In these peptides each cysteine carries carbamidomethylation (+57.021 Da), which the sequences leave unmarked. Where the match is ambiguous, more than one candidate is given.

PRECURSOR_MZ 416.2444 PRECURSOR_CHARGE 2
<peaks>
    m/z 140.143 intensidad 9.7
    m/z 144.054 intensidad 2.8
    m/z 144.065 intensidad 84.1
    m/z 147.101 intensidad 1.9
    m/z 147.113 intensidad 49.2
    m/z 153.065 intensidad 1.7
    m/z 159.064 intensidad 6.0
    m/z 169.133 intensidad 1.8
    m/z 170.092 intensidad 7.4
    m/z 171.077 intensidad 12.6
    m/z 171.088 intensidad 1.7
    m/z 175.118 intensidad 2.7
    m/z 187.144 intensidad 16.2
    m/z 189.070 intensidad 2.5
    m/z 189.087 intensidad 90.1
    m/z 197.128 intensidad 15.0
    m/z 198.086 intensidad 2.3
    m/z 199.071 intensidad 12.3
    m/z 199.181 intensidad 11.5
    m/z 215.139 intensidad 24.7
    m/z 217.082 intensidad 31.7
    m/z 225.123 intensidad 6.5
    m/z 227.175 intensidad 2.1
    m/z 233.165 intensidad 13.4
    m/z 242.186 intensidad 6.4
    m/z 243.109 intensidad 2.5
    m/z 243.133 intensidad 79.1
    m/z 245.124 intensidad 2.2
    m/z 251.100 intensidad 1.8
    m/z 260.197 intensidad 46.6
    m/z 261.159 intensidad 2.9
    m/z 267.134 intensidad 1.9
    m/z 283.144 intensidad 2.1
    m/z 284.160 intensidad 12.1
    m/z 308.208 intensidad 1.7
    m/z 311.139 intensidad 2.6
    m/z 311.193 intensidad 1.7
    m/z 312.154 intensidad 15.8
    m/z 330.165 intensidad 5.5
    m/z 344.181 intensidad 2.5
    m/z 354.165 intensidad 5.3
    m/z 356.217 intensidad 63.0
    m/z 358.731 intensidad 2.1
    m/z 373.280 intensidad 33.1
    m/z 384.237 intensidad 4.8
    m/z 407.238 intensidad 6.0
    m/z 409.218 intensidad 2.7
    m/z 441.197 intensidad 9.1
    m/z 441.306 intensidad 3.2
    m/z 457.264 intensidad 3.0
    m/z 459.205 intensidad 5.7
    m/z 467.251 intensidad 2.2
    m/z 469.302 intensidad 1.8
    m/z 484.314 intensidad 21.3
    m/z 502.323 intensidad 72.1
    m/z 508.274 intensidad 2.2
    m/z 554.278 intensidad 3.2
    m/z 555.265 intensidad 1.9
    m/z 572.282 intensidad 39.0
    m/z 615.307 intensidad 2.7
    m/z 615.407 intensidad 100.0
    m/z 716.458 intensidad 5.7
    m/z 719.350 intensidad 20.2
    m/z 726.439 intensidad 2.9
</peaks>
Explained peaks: y1 (147.113) | y2 (260.197) | y3 (373.280) | y4 (502.323) | y5 (615.407) | y5²⁺ (308.208) | y6 (716.458) | y6²⁺ (358.731) | b2 (217.082) | b3 (330.165) | b4 (459.205) | y2-H2O (242.186) | y4-H2O (484.314) | b2-H2O (199.071) | b3-H2O (312.154) | b4-H2O (441.197) | b5-H2O (554.278) | a2 (189.087) | p-H2O²⁺ (407.238) | int(TL-CO) (187.144) | int(TL-H2O) (197.128) | int(LI-CO) (199.181) | int(TL) (215.139) | int(LE-H2O) (225.123) | int(LI) (227.175) | int(LE) (243.133) | int(TLE) (344.181) | int(LEL) (356.217) | int(TLEL) (457.264) | int(LELI) (469.302)
Ranking:
1) DTLELIK | 70%
2) DTIEILK | 25%

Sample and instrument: Sample conditions: organism: Bdellovibrio bacteriovorus; material: cells; extract: whole cell extract; method: Q Exactive, HCD, 120 min gradient. Protease for the digest: trypsin. Fragmentation mode: HCD.